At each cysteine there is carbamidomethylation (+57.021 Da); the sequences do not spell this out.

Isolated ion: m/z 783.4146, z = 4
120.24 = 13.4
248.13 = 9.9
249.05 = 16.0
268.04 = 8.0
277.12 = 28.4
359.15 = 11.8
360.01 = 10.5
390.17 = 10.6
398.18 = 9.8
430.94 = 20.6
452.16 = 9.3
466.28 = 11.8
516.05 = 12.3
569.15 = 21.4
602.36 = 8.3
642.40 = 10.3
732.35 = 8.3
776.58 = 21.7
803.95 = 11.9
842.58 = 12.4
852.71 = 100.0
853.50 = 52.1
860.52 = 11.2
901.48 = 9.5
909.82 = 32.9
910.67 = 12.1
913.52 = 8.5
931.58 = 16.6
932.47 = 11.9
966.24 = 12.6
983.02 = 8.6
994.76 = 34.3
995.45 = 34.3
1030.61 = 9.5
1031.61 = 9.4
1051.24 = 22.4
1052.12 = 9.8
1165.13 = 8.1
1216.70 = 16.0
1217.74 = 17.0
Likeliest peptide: FEIATAVAGAVLGINPFDQPDVEASKIETK - 99%
PTMs: none; Molecular formula: C141H224N34O46; Precursor mass error: +1.9 ppm; Explained intensity: 69%; Bonds covered: 15 of 29; From protein: Transaldolase (tal, A0AAX3WE21); Protein's organism: Methylorubrum extorquens
Matched peaks:
- 248.13: y2
- 776.58: y7
- 1216.70: y11
- 803.95: y14++
- 852.71: y15++
- 909.82: y16++
- 966.24: y17++
- 994.76: y18++
- 1051.24: y19++
- 995.45: y29+++
- 277.12: b2
- 390.17: b3
- 732.35: b7
- 860.52: b9
- 430.94: b9++
- 931.58: b10
- 466.28: b10++
- 1030.61: b11
- 516.05: b11++
- 359.15: y3-H2O
- 842.58: b9-H2O
- 913.52: b10-H2O
- 120.24: imm. F
- 932.47: b10 iso1

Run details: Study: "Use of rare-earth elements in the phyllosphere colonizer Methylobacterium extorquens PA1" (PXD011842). The sample was prepared from Methylorubrum extorquens PA1. Sample conditions: strain: PA1; material: bacterial cells; setting: in planta (Arabidopsis thaliana phyllosphere). Protease: trypsin. Instrument and fragmentation method: Orbitrap Fusion, HCD. Fragments were measured at unit resolution, so match them within 0.5 m/z.